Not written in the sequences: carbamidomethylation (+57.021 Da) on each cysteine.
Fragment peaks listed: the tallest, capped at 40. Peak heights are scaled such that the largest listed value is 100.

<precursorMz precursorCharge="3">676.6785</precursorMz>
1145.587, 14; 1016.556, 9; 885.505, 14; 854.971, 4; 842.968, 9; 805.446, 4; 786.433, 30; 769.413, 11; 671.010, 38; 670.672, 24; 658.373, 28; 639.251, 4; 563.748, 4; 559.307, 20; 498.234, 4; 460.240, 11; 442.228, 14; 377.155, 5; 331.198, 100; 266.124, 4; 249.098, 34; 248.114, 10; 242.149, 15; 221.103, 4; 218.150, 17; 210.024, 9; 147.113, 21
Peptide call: QHQFDKVEMVQVVEPSK (confidence 0.99)
Formula: C89H142N24O28S; Theoretical neutral mass: 2027.0146 Da; Bonds covered: 10 of 16; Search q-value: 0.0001; Protein's organism: Pseudomonas putida
Interpreted peaks:
1145.587, 14 y10; 1016.556, 9 y9; 885.505, 14 y8; 854.971, 4 unknown; 842.968, 9 unknown; 805.446, 4 unknown; 786.433, 30 y7; 769.413, 11 y7-NH3; 671.010, 38 precursor-NH3+++; 670.672, 24 precursor-H2O+++; 658.373, 28 y6; 639.251, 4 b5-NH3; 563.748, 4 b9-NH3++; 559.307, 20 y5; 498.234, 4 b8-NH3++; 460.240, 11 y4; 442.228, 14 b7++; 377.155, 5 b3-NH3; 331.198, 100 y3; 266.124, 4 b2; 249.098, 34 b2-NH3; 248.114, 10 b2-H2O; 242.149, 15 unknown; 221.103, 4 unknown; 218.150, 17 unknown; 210.024, 9 unknown; 147.113, 21 y1

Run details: Origin (species): Pseudomonas putida KT2440. Experimental condition: strain: PaW85 (KT2440 isogenic); material: whole cells; genotype: truA deletion; medium: M9 glucose + casamino acids; time: mid-log phase. The enzyme used for digestion was trypsin. Source instrument: LTQ Orbitrap XL.